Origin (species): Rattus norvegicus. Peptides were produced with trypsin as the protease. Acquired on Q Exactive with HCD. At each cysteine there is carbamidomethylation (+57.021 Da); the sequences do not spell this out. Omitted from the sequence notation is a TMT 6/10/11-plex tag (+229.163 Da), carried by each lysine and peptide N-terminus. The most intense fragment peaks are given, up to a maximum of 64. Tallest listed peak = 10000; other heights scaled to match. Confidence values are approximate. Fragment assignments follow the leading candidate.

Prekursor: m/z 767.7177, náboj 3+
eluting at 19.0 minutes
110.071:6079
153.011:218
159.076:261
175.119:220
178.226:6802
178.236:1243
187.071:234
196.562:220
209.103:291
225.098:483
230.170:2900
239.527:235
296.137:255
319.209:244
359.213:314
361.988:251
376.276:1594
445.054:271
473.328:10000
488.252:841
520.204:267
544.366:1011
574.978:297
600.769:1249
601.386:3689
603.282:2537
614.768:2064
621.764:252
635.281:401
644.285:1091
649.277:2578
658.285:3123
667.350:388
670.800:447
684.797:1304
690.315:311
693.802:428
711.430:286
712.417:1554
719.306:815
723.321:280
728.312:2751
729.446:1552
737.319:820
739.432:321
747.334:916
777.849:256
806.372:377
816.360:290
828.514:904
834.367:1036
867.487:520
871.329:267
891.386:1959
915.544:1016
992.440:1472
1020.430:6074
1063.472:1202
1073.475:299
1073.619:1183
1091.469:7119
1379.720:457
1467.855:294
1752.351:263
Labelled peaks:
  376.276 y1
  473.328 y2
  544.366 y3
  601.386 y4
  729.446 y5
  828.514 y6
  915.544 y7
  1073.619 y9
  359.213 b1
  488.252 b2
  603.282 b3
  690.315 b4
  747.334 b5
  834.367 b6
  891.386 b7
  1020.430 b8
  1091.469 b9
  614.768 b10^2
  658.285 b11^2
  693.802 b12^2
  737.319 b13^2
  712.417 y5-17
  816.360 b6-18
  649.277 b11-18^2
  684.797 b12-18^2
  728.312 b13-18^2
  777.849 b14-18^2
  806.372 a6
  992.440 a8
  1063.472 a9
  159.076 internal SA
  187.071 internal GE
  209.103 internal AH
  225.098 internal HS
  296.137 internal AHS
  110.071 imm H
  230.170 intact tag
Candidates:
#1 EEDSGSGEAHSASVQGAPK - confident
PTMs: only the fixed ones | Theoretical neutral mass: 2300.1286 Da | Explained intensity: 80% | Bond coverage: 18 of 18 | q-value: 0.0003 | Precursor neutral mass: 2300.131 Da